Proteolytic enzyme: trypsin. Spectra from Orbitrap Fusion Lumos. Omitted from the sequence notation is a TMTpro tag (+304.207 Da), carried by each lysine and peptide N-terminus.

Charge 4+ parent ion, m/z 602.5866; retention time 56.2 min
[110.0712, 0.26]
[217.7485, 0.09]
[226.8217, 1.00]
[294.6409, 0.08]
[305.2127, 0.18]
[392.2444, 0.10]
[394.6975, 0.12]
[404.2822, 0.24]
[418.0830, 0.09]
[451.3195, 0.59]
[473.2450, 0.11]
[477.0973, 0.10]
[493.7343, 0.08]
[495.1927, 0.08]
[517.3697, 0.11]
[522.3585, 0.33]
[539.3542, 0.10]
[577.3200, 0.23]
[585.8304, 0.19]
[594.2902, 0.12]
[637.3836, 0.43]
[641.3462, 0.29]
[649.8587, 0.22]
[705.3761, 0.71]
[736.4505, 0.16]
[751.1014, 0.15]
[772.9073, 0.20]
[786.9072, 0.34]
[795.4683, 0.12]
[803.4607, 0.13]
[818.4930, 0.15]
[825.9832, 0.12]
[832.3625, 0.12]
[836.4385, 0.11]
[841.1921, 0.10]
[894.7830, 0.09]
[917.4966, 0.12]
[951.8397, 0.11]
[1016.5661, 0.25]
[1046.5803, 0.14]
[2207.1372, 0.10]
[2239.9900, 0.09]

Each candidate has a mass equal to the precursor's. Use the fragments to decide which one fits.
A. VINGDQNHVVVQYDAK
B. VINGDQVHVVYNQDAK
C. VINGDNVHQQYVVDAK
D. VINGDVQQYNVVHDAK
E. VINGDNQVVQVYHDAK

Select C (VINGDNVHQQYVVDAK).

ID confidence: high
Peak annotations: 451.32 [y1 +K] | 522.36 [y2 +A] | 637.38 [y3 +D] | 736.45 [y4 +V] | 404.28 [b1 +V] | 517.37 [b2 +I] | 803.46 [b5 +NGD] | 917.50 [b6 +N] | 1016.57 [b7 +V] | 577.32 [b8++ +H] | 641.35 [b9++ +Q] | 705.38 [b10++ +Q] | 786.91 [b11++ +Y] | 836.44 [b12++ +V] | 818.49 [y5-NH3] | 110.07 [imm(H)] | 305.21 [whole tag]